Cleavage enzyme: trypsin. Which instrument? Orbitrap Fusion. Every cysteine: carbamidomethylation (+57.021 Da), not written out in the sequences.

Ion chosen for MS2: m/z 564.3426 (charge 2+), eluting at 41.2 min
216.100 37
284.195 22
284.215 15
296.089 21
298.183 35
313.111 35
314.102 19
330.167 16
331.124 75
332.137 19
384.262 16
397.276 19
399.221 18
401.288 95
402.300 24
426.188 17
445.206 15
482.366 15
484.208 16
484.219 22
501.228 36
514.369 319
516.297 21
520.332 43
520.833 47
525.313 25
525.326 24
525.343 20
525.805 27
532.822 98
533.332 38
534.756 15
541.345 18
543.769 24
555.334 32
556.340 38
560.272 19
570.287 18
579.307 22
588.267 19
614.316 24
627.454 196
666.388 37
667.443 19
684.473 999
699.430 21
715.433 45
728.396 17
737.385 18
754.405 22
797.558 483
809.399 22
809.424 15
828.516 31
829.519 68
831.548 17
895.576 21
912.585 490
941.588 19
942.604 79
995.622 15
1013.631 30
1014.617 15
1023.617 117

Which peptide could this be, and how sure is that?
- NTDLGLLLIR, very likely
- NTDLGLLLLR, long shot
These differ only by I and L, which have the same mass.

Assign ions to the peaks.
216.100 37 b2
284.195 22 LGL internal
284.215 15 ?
296.089 21 ?
298.183 35 ?
313.111 35 b3-H2O
314.102 19 ?
330.167 16 TDL internal
331.124 75 b3
332.137 19 ?
384.262 16 y3-NH3
397.276 19 ?
399.221 18 DLGL internal
401.288 95 y3
402.300 24 ?
426.188 17 ?
445.206 15 ?
482.366 15 ?
484.208 16 ?
484.219 22 ?
501.228 36 b5
514.369 319 y4
516.297 21 ?
520.332 43 ?
520.833 47 ?
525.313 25 ?
525.326 24 ?
525.343 20 ?
525.805 27 ?
532.822 98 ?
533.332 38 ?
534.756 15 ?
541.345 18 ?
543.769 24 ?
555.334 32 p-H2O²⁺
556.340 38 ?
560.272 19 ?
570.287 18 ?
579.307 22 ?
588.267 19 ?
614.316 24 b6
627.454 196 y5
666.388 37 ?
667.443 19 y6-NH3
684.473 999 y6
699.430 21 ?
715.433 45 ?
728.396 17 ?
737.385 18 ?
754.405 22 ?
797.558 483 y7
809.399 22 ?
809.424 15 ?
828.516 31 ?
829.519 68 ?
831.548 17 ?
895.576 21 ?
912.585 490 y8
941.588 19 ?
942.604 79 ?
995.622 15 y9-H2O
1013.631 30 y9
1014.617 15 ?
1023.617 117 ?

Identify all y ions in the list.
y3, y4, y5, y6, y7, y8 and y9.